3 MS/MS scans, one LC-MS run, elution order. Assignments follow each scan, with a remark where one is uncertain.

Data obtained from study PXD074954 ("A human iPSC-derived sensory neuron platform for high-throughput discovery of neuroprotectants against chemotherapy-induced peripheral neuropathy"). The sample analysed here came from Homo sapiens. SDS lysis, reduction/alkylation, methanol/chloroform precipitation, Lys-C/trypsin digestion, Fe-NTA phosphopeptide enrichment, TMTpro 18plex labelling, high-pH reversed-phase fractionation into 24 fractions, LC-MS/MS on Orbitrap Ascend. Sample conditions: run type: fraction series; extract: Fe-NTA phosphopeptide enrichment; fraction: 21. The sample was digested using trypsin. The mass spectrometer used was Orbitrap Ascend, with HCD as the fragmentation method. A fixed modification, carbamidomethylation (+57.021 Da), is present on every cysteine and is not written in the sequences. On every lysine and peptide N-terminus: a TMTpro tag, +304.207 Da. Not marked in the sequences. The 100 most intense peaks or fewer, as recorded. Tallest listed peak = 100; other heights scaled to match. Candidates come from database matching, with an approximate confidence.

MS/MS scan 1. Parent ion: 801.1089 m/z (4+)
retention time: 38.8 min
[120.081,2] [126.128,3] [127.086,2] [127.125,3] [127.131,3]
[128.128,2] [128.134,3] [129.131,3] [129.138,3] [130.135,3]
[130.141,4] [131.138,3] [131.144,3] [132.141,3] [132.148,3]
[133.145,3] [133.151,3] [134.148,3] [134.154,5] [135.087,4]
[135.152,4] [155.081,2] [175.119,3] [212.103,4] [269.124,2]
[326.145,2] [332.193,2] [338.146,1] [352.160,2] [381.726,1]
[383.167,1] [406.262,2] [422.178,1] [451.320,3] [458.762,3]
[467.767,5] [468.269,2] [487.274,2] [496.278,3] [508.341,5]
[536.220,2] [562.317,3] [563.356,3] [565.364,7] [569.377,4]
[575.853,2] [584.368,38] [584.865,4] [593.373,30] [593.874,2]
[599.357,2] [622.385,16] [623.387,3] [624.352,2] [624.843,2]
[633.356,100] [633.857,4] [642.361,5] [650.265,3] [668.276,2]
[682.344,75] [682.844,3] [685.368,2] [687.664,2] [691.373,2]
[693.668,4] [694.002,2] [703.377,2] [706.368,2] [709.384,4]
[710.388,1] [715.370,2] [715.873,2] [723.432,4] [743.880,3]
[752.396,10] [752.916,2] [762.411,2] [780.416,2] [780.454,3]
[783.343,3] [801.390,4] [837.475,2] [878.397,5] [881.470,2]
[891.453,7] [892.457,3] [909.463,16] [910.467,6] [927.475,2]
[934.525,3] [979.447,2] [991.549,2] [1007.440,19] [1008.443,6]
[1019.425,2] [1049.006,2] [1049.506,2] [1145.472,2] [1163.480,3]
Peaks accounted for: 451.320 -> y1, 508.341 -> y2, 565.364 -> y3, 622.385 -> y4, 723.432 -> y5, 780.454 -> y6, 837.475 -> y7, 934.525 -> y8, 467.767 -> y8^2+, 991.549 -> y9, 496.278 -> y9^2+, 406.262 -> b1, 878.397 -> b5, 1007.440 -> b6, 381.726 -> y6-H2O^2+, 458.762 -> y8-H2O^2+, 487.274 -> y9-H2O^2+, 715.370 -> y15-H3PO4^2+, 743.880 -> y16-H3PO4^2+, 1049.006 -> y26-H3PO4^2+, 562.317 -> b3-H3PO4, 709.384 -> b4-H3PO4, 780.416 -> b5-H3PO4, 909.463 -> b6-H3PO4, 979.447 -> a6, 212.103 -> int. PGG, 269.124 -> int. PGGG, 326.145 -> int. PGGGG, 383.167 -> int. PGGGGG, 120.081 -> F immonium, 126.128 -> reporter, 127.125 -> reporter, 127.131 -> reporter, 128.128 -> reporter, 128.134 -> reporter, 129.131 -> reporter, 129.138 -> reporter, 130.135 -> reporter, 130.141 -> reporter, 131.138 -> reporter, 131.144 -> reporter, 132.141 -> reporter, 132.148 -> reporter, 133.145 -> reporter, 133.151 -> reporter, 134.148 -> reporter, 134.154 -> reporter, 135.152 -> reporter, 468.269 -> y8^2+ M+1, 623.387 -> y4 M+1, 710.388 -> b4-H3PO4 M+1, 715.873 -> y15-H3PO4^2+ M+1, 910.467 -> b6-H3PO4 M+1, 1008.443 -> b6 M+1, 1049.506 -> y26-H3PO4^2+ M+1
Suggested sequence: TSS[+79.9663]FAEPGGGGGGGGGGPGGS[+79.9663]ASGPGGTGGGK [tentative] or TSS[+79.9663]FAEPGGGGGGGGGGPGGSAS[+79.9663]GPGGTGGGK [speculative] or TS[+79.9663]SFAEPGGGGGGGGGGPGGS[+79.9663]ASGPGGTGGGK [speculative]

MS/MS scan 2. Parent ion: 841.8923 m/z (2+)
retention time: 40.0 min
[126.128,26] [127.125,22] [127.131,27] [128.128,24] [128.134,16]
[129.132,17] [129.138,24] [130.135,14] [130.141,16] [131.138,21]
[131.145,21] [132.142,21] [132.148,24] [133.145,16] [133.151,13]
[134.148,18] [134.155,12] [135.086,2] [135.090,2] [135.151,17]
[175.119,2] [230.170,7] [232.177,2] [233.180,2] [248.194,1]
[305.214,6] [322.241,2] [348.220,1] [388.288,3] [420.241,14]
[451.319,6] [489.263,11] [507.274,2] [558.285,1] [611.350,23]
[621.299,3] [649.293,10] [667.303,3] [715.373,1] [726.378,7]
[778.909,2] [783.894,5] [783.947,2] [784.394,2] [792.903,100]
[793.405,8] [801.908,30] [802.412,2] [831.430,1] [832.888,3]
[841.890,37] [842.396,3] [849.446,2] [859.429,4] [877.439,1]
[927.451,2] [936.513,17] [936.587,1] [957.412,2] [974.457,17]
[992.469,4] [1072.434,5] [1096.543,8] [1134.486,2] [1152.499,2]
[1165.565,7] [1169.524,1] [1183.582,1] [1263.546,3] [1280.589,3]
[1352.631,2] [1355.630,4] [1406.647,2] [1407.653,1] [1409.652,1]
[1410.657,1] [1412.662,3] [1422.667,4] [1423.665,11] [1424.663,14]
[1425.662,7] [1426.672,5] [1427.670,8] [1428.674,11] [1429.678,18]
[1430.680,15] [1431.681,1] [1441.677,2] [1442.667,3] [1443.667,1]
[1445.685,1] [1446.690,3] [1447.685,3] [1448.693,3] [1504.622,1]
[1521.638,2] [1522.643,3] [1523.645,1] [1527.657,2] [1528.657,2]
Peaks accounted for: 451.319 -> y1, 611.350 -> y2, 726.378 -> y3, 936.513 -> y5, 1096.543 -> y6, 1263.546 -> y7, 420.241 -> b1, 957.412 -> b5, 1072.434 -> b6, 1165.565 -> y7-H3PO4, 489.263 -> b2-H3PO4, 649.293 -> b3-H3PO4, 859.429 -> b5-H3PO4, 974.457 -> b6-H3PO4, 1134.486 -> b7-H3PO4, 792.903 -> precursor-H3PO4^2+, 832.888 -> precursor-H2O^2+, 841.890 -> precursor^2+, 305.214 -> tag ion, 126.128 -> reporter, 127.125 -> reporter, 127.131 -> reporter, 128.128 -> reporter, 128.134 -> reporter, 129.132 -> reporter, 129.138 -> reporter, 130.135 -> reporter, 130.141 -> reporter, 131.138 -> reporter, 131.145 -> reporter, 132.142 -> reporter, 132.148 -> reporter, 133.145 -> reporter, 133.151 -> reporter, 134.148 -> reporter, 134.155 -> reporter, 135.151 -> reporter, 793.405 -> precursor-H3PO4^2+ M+1, 842.396 -> precursor^2+ M+1
Suggested sequence: DS[+79.9663]CPLDCK [firm]

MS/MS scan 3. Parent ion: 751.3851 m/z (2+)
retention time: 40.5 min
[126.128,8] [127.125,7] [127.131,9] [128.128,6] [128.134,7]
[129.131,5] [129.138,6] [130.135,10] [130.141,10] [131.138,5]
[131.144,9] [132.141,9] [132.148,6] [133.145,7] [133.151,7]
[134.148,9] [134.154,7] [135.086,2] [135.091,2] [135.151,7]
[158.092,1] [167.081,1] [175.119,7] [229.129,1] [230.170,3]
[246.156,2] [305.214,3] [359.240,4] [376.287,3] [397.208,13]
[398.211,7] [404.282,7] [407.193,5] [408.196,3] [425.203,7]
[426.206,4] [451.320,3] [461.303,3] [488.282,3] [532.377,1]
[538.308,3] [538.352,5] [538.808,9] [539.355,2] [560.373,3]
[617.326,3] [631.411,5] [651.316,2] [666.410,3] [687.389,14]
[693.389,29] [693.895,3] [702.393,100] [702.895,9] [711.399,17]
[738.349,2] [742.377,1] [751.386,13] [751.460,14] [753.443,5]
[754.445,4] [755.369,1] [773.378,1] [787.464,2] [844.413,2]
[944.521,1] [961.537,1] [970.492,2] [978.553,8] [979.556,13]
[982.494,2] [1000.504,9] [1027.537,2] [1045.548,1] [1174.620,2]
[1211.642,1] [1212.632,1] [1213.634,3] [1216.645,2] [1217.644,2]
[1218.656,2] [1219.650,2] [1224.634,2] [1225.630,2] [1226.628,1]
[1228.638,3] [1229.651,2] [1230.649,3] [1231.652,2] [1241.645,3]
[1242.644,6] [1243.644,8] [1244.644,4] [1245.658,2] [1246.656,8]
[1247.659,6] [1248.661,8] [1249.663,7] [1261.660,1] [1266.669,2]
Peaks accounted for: 175.119 -> y1, 246.156 -> y2, 359.240 -> y3, 488.282 -> y4, 617.326 -> y5, 404.282 -> b1, 461.303 -> b2, 560.373 -> b3, 631.411 -> b4, 158.092 -> y1-NH3, 229.129 -> y2-NH3, 773.378 -> y7-H3PO4, 844.413 -> y8-H3PO4, 1000.504 -> y10-H3PO4, 787.464 -> b6-H3PO4, 1045.548 -> b8-H3PO4, 376.287 -> a1, 532.377 -> a3, 702.393 -> precursor-H3PO4^2+, 742.377 -> precursor-H2O^2+, 751.386 -> precursor^2+, 305.214 -> tag ion, 126.128 -> reporter, 127.125 -> reporter, 127.131 -> reporter, 128.128 -> reporter, 128.134 -> reporter, 129.131 -> reporter, 129.138 -> reporter, 130.135 -> reporter, 130.141 -> reporter, 131.138 -> reporter, 131.144 -> reporter, 132.141 -> reporter, 132.148 -> reporter, 133.145 -> reporter, 133.151 -> reporter, 134.148 -> reporter, 134.154 -> reporter, 135.151 -> reporter, 702.895 -> precursor-H3PO4^2+ M+1
Suggested sequence: VGVASS[+79.9663]EELAR [good]